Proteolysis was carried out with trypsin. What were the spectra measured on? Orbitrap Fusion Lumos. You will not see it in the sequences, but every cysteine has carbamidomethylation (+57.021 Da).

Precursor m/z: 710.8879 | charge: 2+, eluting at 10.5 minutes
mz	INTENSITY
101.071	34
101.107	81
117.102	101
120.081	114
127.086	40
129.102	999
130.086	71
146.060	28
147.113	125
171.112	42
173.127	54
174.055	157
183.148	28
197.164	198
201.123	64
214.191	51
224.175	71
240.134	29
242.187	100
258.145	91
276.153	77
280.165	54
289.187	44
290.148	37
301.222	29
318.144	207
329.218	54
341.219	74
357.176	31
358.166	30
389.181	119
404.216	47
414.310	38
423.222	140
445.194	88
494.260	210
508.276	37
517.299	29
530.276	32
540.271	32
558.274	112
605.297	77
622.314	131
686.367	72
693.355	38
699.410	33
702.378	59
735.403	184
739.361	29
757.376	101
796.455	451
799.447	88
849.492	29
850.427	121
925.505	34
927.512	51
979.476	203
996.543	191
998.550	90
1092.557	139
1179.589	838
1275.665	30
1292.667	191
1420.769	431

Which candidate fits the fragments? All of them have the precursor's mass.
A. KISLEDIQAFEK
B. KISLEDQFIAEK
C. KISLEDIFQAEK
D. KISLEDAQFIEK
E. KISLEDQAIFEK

Answer: A (KISLEDIQAFEK). b and y ion matches: 17 for A, 11 for B, 13 for C, 11 for D and 13 for E.

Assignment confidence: 99%
Explained peaks: 147.113 [y1]; 276.153 [y2]; 423.222 [y3]; 494.260 [y4]; 622.314 [y5]; 735.403 [y6]; 850.427 [y7]; 979.476 [y8]; 1092.557 [y9]; 1179.589 [y10]; 1292.667 [y11]; 242.187 [b2]; 329.218 [b3]; 686.367 [b6]; 799.447 [b7]; 927.512 [b8]; 998.550 [b9]; 129.102 [y1-H2O]; 130.086 [y1-NH3]; 258.145 [y2-H2O]; 605.297 [y5-NH3]; 224.175 [b2-H2O]; 101.107 [a1]; 214.191 [a2]; 301.222 [a3]; 702.378 [precursor-NH3^2]; 1420.769 [precursor]; 173.127 [IS-CO internal]; 201.123 [IS internal]; 357.176 [DIQ internal]; 445.194 [SLED internal]; 101.071 [imm. Q]; 120.081 [imm. F]